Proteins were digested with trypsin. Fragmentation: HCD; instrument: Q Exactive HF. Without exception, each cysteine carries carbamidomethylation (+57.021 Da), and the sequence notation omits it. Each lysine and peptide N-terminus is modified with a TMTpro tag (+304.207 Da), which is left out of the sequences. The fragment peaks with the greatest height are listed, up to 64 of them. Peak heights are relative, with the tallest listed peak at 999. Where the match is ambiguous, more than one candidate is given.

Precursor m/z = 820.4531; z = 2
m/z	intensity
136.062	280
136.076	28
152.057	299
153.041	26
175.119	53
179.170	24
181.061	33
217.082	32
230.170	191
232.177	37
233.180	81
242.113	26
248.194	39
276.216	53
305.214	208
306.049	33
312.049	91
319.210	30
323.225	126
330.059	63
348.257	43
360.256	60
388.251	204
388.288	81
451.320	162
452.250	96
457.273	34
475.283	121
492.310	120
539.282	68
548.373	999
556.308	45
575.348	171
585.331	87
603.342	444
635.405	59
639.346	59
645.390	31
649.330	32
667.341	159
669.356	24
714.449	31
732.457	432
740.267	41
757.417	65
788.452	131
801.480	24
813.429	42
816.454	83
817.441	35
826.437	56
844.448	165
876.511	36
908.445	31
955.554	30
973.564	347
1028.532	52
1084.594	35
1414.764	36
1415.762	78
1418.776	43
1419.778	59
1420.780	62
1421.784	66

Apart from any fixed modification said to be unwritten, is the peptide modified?
Modified: yes (oxidation on M1).

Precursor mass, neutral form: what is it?
That works out to 1638.892 Da: (m/z − 1.00728) × 2.

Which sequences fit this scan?
1. M(+15.99)SQPGSPSPK - confident, 99%

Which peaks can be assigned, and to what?
548.373 -> y2, 603.342 -> b3-64, 732.457 -> y4, 973.564 -> y7, 305.214 -> tag ion, 844.448 -> b6-64, 451.320 -> y1, 667.341 -> b3, 788.452 -> precursor-64^2, 475.283 -> b2-64, 452.250 -> b1, 539.282 -> b2, 757.417 -> b5-64, 639.346 -> a3, 635.405 -> y3, 1028.532 -> b8-64, 876.511 -> y6, 1084.594 -> y8-17, 649.330 -> b3-18, 714.449 -> y4-18, 908.445 -> b6, 955.554 -> y7-18, 242.113 -> internal-PGS, 801.480 -> y5-18

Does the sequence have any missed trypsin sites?
Count: 0.

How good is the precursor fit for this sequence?
By calculation the m/z is 820.4521, which means an error of +1.2 ppm.

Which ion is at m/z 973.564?
Identity of m/z 973.564: y7 - the last 7 residues (PGSPSPK), charge 1+.

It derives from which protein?
Chromodomain-helicase-DNA-binding protein 4 (Chd4, Q6PDQ2), residues 1523 to 1532.